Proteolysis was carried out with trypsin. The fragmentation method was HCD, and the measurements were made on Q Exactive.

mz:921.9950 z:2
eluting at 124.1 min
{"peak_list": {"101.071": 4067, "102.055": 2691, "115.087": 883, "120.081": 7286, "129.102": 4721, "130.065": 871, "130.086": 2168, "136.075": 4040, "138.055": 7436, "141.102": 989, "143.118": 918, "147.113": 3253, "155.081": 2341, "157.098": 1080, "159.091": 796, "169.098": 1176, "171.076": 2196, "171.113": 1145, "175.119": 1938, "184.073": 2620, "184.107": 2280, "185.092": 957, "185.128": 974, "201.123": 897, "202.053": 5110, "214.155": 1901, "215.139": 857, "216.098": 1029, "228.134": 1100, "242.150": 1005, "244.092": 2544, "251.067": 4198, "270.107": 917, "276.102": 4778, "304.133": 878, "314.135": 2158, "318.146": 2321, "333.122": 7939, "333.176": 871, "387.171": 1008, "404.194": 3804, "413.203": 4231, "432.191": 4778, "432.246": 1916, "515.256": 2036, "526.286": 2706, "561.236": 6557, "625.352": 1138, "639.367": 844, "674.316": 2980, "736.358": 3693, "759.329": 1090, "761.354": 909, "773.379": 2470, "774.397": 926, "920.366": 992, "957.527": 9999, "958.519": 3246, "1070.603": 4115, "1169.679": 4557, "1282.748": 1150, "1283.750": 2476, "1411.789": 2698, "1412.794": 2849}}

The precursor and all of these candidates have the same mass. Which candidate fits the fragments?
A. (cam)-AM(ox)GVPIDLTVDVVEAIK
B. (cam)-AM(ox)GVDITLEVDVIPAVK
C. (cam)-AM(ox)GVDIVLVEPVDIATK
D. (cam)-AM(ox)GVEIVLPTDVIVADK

The peptide is (cam)-AM(ox)GVEIVLPTDVIVADK (D).

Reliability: 0.90
Annotated peaks:
101.071 → a(1)+
102.055 → immonium E
129.102 → y(1)-H2O+
130.086 → y(1)-NH3+
147.113 → y(1)+
276.102 → b(2)+
304.133 → M(ox)GV internal
314.135 → PTD internal
333.122 → b(3)+
333.176 → y(3)+
404.194 → a(4)+
413.203 → PTDV internal
432.191 → b(4)+
432.246 → y(4)+
526.286 → PTDVI internal
561.236 → b(5)+
625.352 → PTDVIV internal
674.316 → b(6)+
773.379 → b(7)+
957.527 → y(9)+
1070.603 → y(10)+
1169.679 → y(11)+
1282.748 → y(12)+
1411.789 → y(13)+
1412.794 → y(13)+ M+1